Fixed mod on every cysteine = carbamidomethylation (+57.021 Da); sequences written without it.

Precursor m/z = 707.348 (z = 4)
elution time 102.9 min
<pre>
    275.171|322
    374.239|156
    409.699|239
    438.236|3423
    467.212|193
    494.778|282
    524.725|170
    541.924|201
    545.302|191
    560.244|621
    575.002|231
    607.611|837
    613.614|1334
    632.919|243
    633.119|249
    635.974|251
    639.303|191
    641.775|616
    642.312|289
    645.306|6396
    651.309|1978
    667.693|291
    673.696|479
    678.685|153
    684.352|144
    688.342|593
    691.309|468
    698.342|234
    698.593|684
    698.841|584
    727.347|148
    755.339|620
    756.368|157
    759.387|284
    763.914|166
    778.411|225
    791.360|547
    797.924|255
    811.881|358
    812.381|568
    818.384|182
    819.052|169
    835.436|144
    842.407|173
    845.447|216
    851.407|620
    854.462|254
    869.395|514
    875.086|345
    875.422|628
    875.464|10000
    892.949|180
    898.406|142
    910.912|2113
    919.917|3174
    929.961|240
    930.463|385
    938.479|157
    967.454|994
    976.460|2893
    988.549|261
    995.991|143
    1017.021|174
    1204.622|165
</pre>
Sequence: HHTIQNSDDAYVQLDTLPGM(+15.99)SLVAGK, probability 99%
Matched intensity: 69%; Backbone bonds with an ion: 15 of 25; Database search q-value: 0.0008; Species: Mus musculus; Measured neutral mass: 2825.363 Da; Stretches of unproven order: H1-S7, G19-L22, G25-K26
Assignments:
275.171	y3+
374.239	y4+
409.699	b7++
438.236	y9++
467.212	b8++
494.778	y10++
524.725	b9++
545.302	y11++
560.244	b10++
613.614	b16+++
641.775	b11++
651.309	b17+++
691.309	b12++
755.339	b13++
763.914	y15-H2O++
778.411	y8+
811.881	b14++
812.381	b14++ M+1
818.384	b7+
845.447	y16-H2O++
851.407	b23+++
869.395	b15++
875.086	b24+++
875.422	b24+++ M+1
875.464	y9+
910.912	b16-H2O++
919.917	b16++
938.479	y18-H2O++
967.454	b17-H2O++
976.460	b17++
988.549	y10+
995.991	y19-H2O++
1204.622	y12+

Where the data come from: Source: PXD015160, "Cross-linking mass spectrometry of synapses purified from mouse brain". organism=Mus musculus. Synaptosomes cross-linked with 1 mM DSSO, urea denaturation, DTT/iodoacetamide, Lys-C and trypsin digestion, C18 desalting, SCX fractionation; C18 reversed-phase LC, Orbitrap Fusion CID-MS2-MS3-ETD-MS2. Recorded for this sample: material: hippocampal synaptosomes; treatment: DSSO cross-linking. For digestion, trypsin was used. The fragmentation method was CID, and the measurements were made on LTQ Orbitrap.